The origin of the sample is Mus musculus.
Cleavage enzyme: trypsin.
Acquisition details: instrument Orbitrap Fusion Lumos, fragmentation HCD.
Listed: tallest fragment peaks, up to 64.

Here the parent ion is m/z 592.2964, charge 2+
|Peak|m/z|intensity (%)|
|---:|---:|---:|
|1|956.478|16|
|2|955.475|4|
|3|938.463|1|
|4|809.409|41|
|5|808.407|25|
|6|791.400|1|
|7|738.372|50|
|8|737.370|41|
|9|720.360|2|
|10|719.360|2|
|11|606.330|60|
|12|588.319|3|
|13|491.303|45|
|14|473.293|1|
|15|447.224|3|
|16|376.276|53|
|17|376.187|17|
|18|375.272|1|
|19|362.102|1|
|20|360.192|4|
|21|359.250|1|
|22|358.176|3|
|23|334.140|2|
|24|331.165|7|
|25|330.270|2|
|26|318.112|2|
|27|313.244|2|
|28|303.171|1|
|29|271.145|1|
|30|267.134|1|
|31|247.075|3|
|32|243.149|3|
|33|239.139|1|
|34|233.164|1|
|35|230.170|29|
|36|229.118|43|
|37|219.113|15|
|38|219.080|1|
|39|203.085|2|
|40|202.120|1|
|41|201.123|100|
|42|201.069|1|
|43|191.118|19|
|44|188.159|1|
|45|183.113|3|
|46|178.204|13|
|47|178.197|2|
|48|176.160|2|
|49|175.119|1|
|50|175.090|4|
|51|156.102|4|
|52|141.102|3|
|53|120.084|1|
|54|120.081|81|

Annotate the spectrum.
- 376.276: y1 +K[TMT6plex]
- 491.303: y2 +D
- 606.330: y3 +D
- 737.370: y4 +M
- 808.407: y5 +A
- 955.475: y6 +F
- 229.118: b2 +DI
- 376.187: b3 +F
- 447.224: b4 +A
- 359.250: y1-NH3
- 473.293: y2-H2O
- 588.319: y3-H2O
- 719.360: y4-H2O
- 358.176: b3-H2O
- 201.123: a2
- 175.090: internal AM-CO
- 191.118: internal FA-CO
- 203.085: internal AM
- 219.080: internal MD-CO
- 219.113: internal FA
- 247.075: internal MD
- 318.112: internal AMD
- 362.102: internal MDD
- 120.081: immonium F
- 230.170: whole tag

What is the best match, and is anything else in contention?
DIFAMDDK[TMT6plex]
Chance of being right: 0.99
Close rivals: nothing close